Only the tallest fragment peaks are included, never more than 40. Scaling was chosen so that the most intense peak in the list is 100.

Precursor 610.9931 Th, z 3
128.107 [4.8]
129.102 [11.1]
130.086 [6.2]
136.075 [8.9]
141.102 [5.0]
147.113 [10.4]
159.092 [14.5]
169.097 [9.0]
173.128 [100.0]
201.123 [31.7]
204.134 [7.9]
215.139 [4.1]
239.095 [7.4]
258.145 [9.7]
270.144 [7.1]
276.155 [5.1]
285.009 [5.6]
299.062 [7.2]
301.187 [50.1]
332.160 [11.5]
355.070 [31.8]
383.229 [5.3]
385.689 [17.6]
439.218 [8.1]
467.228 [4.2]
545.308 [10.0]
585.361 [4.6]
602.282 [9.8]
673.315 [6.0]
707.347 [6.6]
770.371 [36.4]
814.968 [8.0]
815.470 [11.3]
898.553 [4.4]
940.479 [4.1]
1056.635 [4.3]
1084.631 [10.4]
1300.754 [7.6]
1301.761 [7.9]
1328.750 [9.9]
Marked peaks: 147.113 -> y1; 276.155 -> y2; 439.218 -> y3; 602.282 -> y4; 673.315 -> y5; 770.371 -> y6; 385.689 -> y6++; 940.479 -> y8; 201.123 -> b2; 129.102 -> y1-H2O; 130.086 -> y1-NH3; 258.145 -> y2-H2O; 707.347 -> y12-NH3++; 270.144 -> b3-H2O; 383.229 -> b4-H2O; 173.128 -> a2; 141.102 -> internal-PA-CO; 169.097 -> internal-PA; 215.139 -> internal-IT; 332.160 -> internal-PAY; 136.075 -> imm Y
Match: SLSIITEFGLPAYYEK
Est. probability: 99%
Mods: none | Molecular formula: C87H131N17O26 | Intensity explained: 60% | Bonds covered: 8 of 15 | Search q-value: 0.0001 | Protein: Alanine--glyoxylate aminotransferase 1 (COPRO5265_1352, B5Y5X4) | Location: 253-268 | Species: Coprothermobacter proteolyticus | Residues the ladder does not order: S1-L2, S3-F8, G9-L10

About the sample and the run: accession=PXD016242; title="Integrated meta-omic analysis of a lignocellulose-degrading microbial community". Sample conditions: organism: SEM1b microbial consortium (Ruminiclostridium thermocellum, Coprothermobacter proteolyticus, Methanothermobacter thermautotrophicus and others); material: cells from culture; medium: spruce cellulose medium; time: 23 h. Digested with trypsin. Peptides were fragmented with HCD and the spectra were recorded on Q Exactive.